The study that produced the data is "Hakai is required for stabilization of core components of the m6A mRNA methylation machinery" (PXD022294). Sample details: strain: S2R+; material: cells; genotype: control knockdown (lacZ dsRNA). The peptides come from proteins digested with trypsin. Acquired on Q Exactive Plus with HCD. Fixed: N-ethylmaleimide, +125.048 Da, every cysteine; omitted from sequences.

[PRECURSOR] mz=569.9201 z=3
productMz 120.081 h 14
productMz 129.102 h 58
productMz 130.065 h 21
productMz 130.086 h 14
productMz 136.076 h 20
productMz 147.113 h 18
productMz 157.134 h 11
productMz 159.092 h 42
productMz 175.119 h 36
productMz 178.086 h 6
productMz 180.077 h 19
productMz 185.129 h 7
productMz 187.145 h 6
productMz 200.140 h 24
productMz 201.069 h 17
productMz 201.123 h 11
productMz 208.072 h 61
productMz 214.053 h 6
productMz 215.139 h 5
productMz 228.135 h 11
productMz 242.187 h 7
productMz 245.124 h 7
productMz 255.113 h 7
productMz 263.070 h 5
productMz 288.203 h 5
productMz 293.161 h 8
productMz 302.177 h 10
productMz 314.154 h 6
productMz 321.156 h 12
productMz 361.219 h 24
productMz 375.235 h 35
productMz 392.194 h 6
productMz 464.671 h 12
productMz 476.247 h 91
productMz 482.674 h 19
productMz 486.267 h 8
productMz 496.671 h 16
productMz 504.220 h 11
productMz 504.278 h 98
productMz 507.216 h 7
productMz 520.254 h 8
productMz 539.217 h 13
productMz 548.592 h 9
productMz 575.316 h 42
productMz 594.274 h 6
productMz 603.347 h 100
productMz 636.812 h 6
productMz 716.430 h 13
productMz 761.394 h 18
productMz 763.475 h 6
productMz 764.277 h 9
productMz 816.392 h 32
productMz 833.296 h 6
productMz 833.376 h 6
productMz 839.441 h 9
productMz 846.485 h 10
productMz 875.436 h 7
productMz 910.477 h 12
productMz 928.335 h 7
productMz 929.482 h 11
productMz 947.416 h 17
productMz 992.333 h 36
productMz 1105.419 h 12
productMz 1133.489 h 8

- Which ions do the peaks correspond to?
  175.119 → y1
263.070 → b2
288.203 → y2
302.177 → y5^2
375.235 → y3
486.267 → y4-18
496.671 → b7^2
504.278 → y4
548.592 → precursor-64^3
603.347 → y5
716.430 → y6
764.277 → b6
928.335 → b7-64
992.333 → b7
1105.419 → b8

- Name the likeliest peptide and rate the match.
  1. M[+15.9949]DEKEDCIVESIR 90%

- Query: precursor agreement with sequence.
  The m/z should be 569.9237 in theory, so the error is -6.2 ppm.

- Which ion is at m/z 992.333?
  m/z: 992.333 | Ion: b7 | Description: the first 7 residues (MDEKEDC), charge 1+